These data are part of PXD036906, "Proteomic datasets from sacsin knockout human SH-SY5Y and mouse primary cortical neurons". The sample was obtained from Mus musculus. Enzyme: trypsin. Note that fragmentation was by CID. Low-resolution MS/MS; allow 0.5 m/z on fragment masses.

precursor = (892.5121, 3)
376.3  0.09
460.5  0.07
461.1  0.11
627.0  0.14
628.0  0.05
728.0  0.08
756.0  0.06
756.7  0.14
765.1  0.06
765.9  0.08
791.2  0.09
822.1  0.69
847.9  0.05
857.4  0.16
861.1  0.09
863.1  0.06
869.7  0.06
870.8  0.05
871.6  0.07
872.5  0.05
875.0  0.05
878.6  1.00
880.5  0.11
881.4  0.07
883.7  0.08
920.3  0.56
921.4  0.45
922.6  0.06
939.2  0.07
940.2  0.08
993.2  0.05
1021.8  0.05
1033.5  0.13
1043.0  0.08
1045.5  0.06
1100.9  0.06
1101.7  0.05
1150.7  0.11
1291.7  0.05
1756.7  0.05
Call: (+229.16)-GWLLASLDGQTTGLIPANYVK(+229.16) (high, 90%)
Molecular formula: C118[13C]8H201N27[15N]2O34
Monoisotopic mass: 2674.5100 Da
Mass error: +1.7 ppm
Share of listed intensity explained: 59%
Backbone bonds with an ion: 6 of 20
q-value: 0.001
Peak identities: y1 (376.3); y6 2+ (461.1); b10-H2O 2+ (627.0); b12-H2O 2+ (728.0); b14 2+ (822.1); b6 (857.4); b15-H2O 2+ (869.7); b15 2+ (878.6); y6 (920.3); y7 (1033.5); y18 2+ (1045.5); b19 2+ (1100.9); b20 2+ (1150.7)